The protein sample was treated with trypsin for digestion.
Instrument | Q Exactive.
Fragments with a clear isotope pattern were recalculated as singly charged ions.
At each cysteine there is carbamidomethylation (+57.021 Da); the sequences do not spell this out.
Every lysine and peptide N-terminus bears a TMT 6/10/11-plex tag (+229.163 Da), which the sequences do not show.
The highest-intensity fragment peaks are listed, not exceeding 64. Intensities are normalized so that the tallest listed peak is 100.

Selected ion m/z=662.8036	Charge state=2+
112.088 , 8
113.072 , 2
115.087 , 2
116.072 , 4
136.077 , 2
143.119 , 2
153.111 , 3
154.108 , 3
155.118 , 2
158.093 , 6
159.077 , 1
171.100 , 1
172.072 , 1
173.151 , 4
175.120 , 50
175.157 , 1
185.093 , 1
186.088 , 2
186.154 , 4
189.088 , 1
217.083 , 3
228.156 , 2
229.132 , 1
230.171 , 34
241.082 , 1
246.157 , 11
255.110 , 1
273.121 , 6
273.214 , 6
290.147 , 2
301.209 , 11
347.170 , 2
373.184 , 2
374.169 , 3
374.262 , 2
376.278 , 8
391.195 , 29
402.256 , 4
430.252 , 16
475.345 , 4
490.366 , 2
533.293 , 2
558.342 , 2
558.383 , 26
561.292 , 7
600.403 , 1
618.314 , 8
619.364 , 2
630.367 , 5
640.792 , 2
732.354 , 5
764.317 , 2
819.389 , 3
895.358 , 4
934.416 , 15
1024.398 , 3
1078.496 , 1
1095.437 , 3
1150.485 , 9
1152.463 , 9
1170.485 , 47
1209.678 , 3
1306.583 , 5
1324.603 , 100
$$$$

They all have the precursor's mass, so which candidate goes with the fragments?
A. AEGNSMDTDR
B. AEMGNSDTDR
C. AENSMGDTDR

B: AEMGNSDTDR. Ion types: b and y; matched: 10 for A, 14 for B and 10 for C.

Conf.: firm
Ions assigned:
| m/z | ion |
|---|---|
| 175.12 | y1 |
| 290.15 | y2 |
| 391.20 | y3 |
| 764.32 | y7 |
| 895.36 | y8 |
| 1024.40 | y9 |
| 301.21 | b1 |
| 430.25 | b2 |
| 561.29 | b3 |
| 618.31 | b4 |
| 732.35 | b5 |
| 819.39 | b6 |
| 934.42 | b7 |
| 1150.49 | b9 |
| 158.09 | y1-17 |
| 273.12 | y2-17 |
| 373.18 | y3-18 |
| 374.17 | y3-17 |
| 273.21 | a1 |
| 402.26 | a2 |
| 533.29 | a3 |
| 1324.60 | parent |
| 112.09 | imm. R-17 |
| 230.17 | tag ion |